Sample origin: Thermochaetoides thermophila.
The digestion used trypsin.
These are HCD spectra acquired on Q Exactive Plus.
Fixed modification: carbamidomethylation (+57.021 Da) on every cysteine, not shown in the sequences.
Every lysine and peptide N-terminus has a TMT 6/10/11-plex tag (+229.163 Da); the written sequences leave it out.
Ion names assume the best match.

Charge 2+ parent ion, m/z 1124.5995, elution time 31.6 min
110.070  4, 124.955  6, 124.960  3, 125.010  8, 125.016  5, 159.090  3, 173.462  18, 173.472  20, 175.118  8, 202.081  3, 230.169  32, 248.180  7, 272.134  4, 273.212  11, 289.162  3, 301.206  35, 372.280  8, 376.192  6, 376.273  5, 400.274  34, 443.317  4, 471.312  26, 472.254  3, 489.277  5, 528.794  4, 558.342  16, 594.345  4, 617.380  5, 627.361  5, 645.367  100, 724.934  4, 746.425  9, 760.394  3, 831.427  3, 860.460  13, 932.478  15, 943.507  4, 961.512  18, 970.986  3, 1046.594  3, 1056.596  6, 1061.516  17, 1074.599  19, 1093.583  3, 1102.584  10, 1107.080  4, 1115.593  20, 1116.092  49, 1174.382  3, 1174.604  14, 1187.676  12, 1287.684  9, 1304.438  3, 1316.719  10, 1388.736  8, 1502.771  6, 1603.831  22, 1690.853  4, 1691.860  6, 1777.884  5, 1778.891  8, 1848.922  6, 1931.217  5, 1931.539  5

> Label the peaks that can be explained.
175.118 = y1, 289.162 = y2, 376.192 = y3, 489.277 = y4, 760.394 = y7, 831.427 = y8, 932.478 = y9, 1061.516 = y10, 1174.604 = y11, 1287.684 = y12, 1388.736 = y13, 1502.771 = y14, 1690.853 = y16, 1777.884 = y17, 1848.922 = y18, 301.206 = b1, 400.274 = b2, 471.312 = b3, 558.342 = b4, 645.367 = b5, 746.425 = b6, 860.460 = b7, 961.512 = b8, 1074.599 = b9, 1187.676 = b10, 1316.719 = b11, 1603.831 = b14, 272.134 = y2-NH3, 472.254 = y4-NH3, 627.361 = b5-H2O, 943.507 = b8-H2O, 1056.596 = b9-H2O, 273.212 = a1, 372.280 = a2, 443.317 = a3, 617.380 = a5, 1046.594 = a9, 1115.593 = p-H2O^2, 1116.092 = p-NH3^2, 202.081 = int SN, 230.169 = whole tag, 1691.860 = y16 M+1, 1778.891 = y17 M+1

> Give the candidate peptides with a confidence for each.
  AVASSTNTLIETADGVLSNR [near certain]

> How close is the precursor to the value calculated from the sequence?
The calculated m/z is 1124.6027, so the error is -2.9 ppm.

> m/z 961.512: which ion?
m/z 961.512 is due to b8, that is, the first 8 residues (AVASSTNT), charge 1+.

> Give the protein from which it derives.
Uncharacterized protein (CTHT_0011900, G0S106, Chaetomium thermophilum), residues 915 to 934.